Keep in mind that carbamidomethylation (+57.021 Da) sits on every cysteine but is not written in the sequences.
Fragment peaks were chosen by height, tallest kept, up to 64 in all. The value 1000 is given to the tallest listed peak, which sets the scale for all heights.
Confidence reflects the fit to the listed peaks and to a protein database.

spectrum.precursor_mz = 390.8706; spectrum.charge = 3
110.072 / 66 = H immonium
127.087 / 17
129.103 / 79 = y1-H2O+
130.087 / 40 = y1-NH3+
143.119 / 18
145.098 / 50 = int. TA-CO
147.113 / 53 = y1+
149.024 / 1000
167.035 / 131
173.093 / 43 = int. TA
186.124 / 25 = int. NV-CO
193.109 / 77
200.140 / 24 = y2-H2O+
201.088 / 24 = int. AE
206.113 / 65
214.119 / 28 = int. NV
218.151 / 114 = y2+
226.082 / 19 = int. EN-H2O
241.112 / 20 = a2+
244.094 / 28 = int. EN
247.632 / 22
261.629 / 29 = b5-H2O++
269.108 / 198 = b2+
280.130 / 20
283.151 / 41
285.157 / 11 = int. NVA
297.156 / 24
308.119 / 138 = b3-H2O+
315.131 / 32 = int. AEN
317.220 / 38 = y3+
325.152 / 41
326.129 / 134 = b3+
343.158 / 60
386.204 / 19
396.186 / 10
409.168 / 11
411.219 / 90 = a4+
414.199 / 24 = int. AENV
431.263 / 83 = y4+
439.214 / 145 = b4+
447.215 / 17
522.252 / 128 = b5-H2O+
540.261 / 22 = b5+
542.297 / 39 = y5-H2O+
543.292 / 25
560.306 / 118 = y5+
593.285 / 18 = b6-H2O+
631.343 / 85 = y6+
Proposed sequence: HMGITAENVAK
How sure: almost certain
Alternative assignments: -
Share of listed intensity explained: 55%
Protein's organism: Homo sapiens
Neutral mass: 1169.590 Da

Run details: The sample was taken from Homo sapiens. Fragmented using HCD.